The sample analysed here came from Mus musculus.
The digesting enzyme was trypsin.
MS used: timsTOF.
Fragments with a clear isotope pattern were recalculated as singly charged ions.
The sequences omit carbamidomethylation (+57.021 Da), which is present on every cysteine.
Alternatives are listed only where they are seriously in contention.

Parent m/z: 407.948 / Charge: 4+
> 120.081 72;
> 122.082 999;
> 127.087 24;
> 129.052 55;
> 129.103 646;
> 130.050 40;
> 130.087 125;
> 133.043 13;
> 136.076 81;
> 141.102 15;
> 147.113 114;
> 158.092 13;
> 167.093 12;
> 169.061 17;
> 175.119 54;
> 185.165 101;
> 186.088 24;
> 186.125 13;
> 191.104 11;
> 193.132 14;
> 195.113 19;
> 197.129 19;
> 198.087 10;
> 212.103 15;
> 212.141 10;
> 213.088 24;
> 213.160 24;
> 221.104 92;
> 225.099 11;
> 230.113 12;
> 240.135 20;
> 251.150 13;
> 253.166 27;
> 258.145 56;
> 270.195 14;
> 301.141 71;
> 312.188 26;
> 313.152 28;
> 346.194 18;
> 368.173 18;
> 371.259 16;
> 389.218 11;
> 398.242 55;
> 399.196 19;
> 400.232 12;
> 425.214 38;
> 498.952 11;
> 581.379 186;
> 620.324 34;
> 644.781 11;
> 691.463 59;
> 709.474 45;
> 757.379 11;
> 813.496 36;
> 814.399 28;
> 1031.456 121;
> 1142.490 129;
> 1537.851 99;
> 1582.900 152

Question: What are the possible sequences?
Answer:
  LVQGAEGGCHSEKEK	very strong, 99%

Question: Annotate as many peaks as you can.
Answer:
  129.103 y1-H2O
  1142.490 y10-H2O
  130.087 y1-NH3
  1031.456 y9
  147.113 y1
  185.165 a2
  258.145 y2-H2O
  398.242 b4
  620.324 y5
  213.160 b2
  133.043 immonium C(cam)
  757.379 y6
  644.781 y12^2

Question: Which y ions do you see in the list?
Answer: y1, y5, y6, y9 and y12.

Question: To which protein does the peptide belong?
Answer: Protein HID1 (Hid1, Q8R1F6), residues 77 to 91.